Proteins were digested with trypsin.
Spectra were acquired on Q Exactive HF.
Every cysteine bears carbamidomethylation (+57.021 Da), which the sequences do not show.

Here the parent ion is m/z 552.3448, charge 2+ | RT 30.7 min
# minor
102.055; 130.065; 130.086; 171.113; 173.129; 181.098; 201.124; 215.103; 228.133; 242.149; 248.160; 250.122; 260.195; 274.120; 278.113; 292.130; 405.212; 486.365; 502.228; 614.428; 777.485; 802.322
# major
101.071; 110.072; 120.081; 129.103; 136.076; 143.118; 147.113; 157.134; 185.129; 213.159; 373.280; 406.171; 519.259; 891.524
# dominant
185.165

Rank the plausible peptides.
VLNYQILLK, probability 0.99

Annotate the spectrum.
147.113 y1; 260.195 y2; 373.280 y3; 486.365 y4; 614.428 y5; 777.485 y6; 891.524 y7; 213.159 b2; 129.103 y1-H2O; 130.086 y1-NH3; 185.165 a2; 228.133 LN internal; 242.149 QI internal; 278.113 NY internal; 292.130 YQ internal; 405.212 YQI internal; 406.171 NYQ internal; 519.259 LNYQ internal; 101.071 immonium Q; 136.076 immonium Y

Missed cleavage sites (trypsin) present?
Zero.

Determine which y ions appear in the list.
y1, y2, y3, y4, y5, y6 and y7.